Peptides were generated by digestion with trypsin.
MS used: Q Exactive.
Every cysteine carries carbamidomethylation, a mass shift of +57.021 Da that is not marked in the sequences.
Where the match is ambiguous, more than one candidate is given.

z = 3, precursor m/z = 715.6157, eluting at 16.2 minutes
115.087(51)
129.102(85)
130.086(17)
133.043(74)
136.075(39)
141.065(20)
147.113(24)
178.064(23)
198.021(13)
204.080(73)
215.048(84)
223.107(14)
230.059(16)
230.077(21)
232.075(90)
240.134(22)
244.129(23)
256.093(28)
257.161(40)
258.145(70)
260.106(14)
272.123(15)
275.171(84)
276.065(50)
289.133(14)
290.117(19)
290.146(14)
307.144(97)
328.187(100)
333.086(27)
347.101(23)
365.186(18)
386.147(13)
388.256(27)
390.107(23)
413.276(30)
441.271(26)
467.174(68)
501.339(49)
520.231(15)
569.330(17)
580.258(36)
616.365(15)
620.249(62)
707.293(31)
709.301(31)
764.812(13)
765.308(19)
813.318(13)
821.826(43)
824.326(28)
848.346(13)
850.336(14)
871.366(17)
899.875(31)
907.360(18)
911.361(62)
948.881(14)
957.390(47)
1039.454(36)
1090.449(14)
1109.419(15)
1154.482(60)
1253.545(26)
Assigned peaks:
| m/z | ion |
|---|---|
| 129.102 | y1-18 |
| 130.086 | y1-17 |
| 133.043 | Imm-C(cam) |
| 147.113 | y1 |
| 204.080 | a2 |
| 230.077 | int(ND) |
| 232.075 | b2 |
| 244.129 | int(DK) |
| 260.106 | int(CV) |
| 272.123 | int(DGV) |
| 276.065 | int(CD) |
| 289.133 | y2-18 |
| 290.117 | y2-17 |
| 307.144 | y2 |
| 333.086 | int(CDG) |
| 347.101 | b3 |
| 390.107 | int(NDC) |
| 467.174 | y3 |
| 520.231 | y8(2+) |
| 580.258 | y4 |
| 707.293 | y11(2+) |
| 709.301 | y5 |
| 764.812 | y12(2+) |
| 765.308 | y12(2+) isotope |
| 813.318 | y13-17(2+) |
| 821.826 | y13(2+) |
| 824.326 | y6 |
| 871.366 | y14(2+) |
| 899.875 | y15(2+) |
| 911.361 | y7 |
| 948.881 | y16-17(2+) |
| 957.390 | y16(2+) |
| 1039.454 | y8 |
| 1154.482 | y9 |
| 1253.545 | y10 |
Putative IDs:
- ACDGVNDCVDKSDELCCK | 99%
Calculated mass: 2143.8279 Da
Backbone bonds with an ion: 16 of 17
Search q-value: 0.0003
Stretches of unproven order: A1-C2